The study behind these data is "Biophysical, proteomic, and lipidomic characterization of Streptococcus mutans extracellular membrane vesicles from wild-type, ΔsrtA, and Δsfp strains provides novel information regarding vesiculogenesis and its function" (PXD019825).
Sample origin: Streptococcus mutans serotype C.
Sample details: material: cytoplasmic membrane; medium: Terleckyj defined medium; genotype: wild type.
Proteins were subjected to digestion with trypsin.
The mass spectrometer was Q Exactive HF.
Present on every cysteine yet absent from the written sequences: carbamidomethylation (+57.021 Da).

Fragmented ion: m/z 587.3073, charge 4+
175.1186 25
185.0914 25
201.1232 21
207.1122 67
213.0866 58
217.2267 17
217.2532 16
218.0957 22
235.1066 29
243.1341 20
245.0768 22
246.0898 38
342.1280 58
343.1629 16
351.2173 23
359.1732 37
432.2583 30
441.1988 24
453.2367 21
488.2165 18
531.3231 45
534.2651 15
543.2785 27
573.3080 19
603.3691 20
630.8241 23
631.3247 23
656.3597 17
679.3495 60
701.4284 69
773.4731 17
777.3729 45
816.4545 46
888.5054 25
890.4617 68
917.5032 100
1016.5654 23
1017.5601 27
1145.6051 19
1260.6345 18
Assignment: SFIDKGELVPDEVTN[Deamidated]GIVKER [99%]
PTMs: deamidation on N15
Elemental formula: C103H168N26O36
Calculated monoisotopic mass: 2345.2115 Da
Backbone bonds with an ion: 13 of 20
Stretches of unproven order: S1-F2, I3-E7, G16-I17, K19-E20
Annotation: {"y1": 175.1186, "y3": 432.2583, "y4": 531.3231, "y6": 701.4284, "y6^2": 351.2173, "y7": 816.4545, "y8": 917.5032, "y9": 1016.5654, "y10": 1145.6051, "y10^2": 573.3080, "y11": 1260.6345, "y11^2": 630.8241, "y12^2": 679.3495, "y12^3": 453.2367, "b2": 235.1066, "b7": 777.3729, "b8": 890.4617, "a2": 207.1122, "PD-CO internal": 185.0914, "VT internal": 201.1232, "PD internal": 213.0866, "EL internal": 243.1341, "DE internal": 245.0768, "PDE internal": 342.1280, "VPDE internal": 441.1988, "y11^2 13C": 631.3247, "y9 13C": 1017.5601}